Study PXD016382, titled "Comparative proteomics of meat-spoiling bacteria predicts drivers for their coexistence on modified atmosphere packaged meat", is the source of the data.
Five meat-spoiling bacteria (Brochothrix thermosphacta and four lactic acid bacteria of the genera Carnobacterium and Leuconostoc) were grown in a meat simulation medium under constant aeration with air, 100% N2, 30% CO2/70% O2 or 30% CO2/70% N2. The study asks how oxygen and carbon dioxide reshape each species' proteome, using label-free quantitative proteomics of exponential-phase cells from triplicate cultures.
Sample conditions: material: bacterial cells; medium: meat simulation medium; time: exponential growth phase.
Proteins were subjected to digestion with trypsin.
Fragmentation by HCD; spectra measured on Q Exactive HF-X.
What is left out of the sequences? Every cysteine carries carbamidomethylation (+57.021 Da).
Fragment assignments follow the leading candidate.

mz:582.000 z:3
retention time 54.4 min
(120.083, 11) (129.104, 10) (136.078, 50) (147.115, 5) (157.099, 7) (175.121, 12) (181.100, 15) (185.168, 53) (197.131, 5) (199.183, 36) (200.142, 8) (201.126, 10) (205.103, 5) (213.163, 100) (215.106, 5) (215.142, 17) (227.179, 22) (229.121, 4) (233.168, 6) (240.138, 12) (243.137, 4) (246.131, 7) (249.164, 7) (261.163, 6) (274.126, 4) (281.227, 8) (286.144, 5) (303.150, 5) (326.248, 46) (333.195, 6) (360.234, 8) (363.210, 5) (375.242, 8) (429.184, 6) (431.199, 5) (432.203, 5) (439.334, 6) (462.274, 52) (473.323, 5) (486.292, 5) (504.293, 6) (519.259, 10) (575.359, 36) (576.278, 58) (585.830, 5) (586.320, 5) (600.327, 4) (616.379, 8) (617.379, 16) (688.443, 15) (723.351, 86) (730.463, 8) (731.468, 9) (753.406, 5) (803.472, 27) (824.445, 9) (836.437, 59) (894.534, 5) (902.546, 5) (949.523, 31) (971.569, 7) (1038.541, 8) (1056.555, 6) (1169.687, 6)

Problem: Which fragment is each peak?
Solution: y1 +R at 175.121 | y3 +SL at 375.242 | y4 +S at 462.274 | y5 +I at 575.359 | y6 +L at 688.443 | y7 +D at 803.472 | y8 +V at 902.546 | b2 +EL at 243.137 | b10 at 1056.555 | b4-H2O at 429.184 | b7-H2O at 753.406 | b8-H2O at 824.445 | b10-H2O at 1038.541 | a2 at 215.142 | int AVD at 286.144

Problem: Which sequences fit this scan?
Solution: ELGM(ox)KPVAVDLISSLR (prob. 0.99)
Probable co-eluting peptide: VLILFGGESAR, charge 2, m/z 581.34; its peaks: b2 at 213.163 | b3 at 326.248 | y3 at 333.195 | b4 at 439.334 | y5 at 519.259 | y6 at 576.278 | y7 at 723.351 | y8 at 836.437 | y9 at 949.523